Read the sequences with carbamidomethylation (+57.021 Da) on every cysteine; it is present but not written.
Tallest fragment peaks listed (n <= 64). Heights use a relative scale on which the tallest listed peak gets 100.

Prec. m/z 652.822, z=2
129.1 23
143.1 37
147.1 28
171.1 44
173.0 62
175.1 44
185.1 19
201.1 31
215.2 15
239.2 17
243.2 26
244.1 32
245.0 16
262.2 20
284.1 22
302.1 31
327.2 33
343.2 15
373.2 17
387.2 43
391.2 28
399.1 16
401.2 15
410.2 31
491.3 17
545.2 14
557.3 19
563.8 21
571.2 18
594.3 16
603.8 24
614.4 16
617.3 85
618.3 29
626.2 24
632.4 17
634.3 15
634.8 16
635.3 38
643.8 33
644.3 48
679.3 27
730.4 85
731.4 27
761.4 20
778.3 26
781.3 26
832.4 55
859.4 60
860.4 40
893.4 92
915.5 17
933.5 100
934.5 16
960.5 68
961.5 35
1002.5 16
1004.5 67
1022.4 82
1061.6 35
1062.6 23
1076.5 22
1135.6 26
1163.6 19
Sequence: AATTTEITEPDR
Certainty: firm
Lower-ranked matches: none
Chemical formula: C53H89N15O23; Calculated mass: 1303.6256 Da; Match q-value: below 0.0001; From protein: Fibronectin type III domain protein (Nmar_1040, A9A3K4); Organism: Nitrosopumilus maritimus; Precursor neutral mass: 1303.629 Da; Stretches of unproven order: T8-E9, P10-D11
Annotated peaks: b_2 143.1; y_1 175.1; b_3 244.1; b_4-H2O 327.2; y_3 387.2; b_6-H2O 557.3; y_5 617.3; y_5 13C 618.3; parent-H2O^2+ 643.8; y_6 730.4; y_6 13C 731.4; a_8 761.4; y_7 859.4; y_7 13C 860.4; y_8 960.5; y_8 13C 961.5; y_9 1061.6; y_9 13C 1062.6

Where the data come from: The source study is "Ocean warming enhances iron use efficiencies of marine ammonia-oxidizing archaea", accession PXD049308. The material is from Nitrosopumilus maritimus SCM1. Sample conditions: strain: SCM1; material: whole cells; medium: trace metal clean medium with 1 mM ammonia. Protein cleavage by trypsin. The mass spectrometer was Orbitrap Fusion. Fragment tolerance: 0.5 m/z.